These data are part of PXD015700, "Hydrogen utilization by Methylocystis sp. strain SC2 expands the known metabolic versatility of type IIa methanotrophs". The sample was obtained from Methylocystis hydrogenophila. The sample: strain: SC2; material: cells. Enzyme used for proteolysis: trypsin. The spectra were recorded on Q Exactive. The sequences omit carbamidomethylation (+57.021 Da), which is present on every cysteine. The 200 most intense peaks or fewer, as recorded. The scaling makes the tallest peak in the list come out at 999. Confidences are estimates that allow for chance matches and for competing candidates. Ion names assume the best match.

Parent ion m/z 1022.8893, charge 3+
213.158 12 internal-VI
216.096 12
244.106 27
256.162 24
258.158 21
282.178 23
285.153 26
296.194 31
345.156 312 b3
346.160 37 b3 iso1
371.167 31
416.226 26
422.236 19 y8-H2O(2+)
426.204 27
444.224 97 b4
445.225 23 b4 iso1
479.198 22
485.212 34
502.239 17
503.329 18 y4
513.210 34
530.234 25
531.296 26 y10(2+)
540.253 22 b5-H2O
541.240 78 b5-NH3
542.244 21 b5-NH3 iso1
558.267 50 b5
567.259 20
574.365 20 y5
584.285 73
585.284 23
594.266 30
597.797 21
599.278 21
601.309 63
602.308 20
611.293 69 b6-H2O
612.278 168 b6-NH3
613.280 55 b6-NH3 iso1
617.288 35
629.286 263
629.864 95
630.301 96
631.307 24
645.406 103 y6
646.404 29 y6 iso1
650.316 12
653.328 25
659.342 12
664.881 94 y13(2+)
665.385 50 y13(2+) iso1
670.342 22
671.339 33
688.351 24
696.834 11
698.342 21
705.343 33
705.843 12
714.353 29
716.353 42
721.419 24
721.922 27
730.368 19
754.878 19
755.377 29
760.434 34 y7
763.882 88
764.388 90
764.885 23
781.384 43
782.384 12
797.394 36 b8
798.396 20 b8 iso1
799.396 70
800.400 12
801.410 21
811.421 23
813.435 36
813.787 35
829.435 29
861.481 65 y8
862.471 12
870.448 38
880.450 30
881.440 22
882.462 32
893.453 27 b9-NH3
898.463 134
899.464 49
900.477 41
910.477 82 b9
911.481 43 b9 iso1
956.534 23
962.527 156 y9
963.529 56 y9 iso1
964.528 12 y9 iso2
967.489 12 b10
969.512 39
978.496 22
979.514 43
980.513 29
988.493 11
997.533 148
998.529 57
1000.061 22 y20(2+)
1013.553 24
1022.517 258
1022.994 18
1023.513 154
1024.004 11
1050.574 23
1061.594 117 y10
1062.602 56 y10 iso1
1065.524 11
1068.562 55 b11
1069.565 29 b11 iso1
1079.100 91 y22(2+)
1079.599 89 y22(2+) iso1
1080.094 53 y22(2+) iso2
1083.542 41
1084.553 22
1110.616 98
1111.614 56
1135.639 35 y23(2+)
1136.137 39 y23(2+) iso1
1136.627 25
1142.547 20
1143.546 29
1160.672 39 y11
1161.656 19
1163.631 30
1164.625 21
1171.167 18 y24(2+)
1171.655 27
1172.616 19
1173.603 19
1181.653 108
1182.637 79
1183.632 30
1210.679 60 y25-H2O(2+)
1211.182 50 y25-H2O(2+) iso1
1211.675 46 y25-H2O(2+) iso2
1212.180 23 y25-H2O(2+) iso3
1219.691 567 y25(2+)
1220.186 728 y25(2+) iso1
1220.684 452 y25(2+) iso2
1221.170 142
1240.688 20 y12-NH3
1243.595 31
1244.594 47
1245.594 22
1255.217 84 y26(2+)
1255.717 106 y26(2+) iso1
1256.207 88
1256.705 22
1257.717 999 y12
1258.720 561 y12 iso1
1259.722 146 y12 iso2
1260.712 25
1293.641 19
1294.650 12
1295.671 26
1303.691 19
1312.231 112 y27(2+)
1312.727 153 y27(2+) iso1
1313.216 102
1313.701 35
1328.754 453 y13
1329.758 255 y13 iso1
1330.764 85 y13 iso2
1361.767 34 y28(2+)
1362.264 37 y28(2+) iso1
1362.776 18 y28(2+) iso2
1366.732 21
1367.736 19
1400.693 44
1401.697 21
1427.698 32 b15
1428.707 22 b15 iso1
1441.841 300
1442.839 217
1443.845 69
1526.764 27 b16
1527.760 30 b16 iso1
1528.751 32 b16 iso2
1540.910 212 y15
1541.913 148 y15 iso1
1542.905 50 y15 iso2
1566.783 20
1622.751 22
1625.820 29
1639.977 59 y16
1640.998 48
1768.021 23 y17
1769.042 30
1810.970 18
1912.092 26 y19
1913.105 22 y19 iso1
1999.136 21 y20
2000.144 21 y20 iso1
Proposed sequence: TGWVNAPALGTSGSQVIVAPVVTTDAASLKR, 90%; else TGWVNAPALGTSGSQVVIAPVVTTDAASLKR, 10%
The peaks leave doubt about the order of one residue pair.
Precursor mass error: -1.6 ppm | Share of listed intensity explained: 60% | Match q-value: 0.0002 | Order not shown by the fragments: T1-W3, G13-S14, I17-V18, S28-R31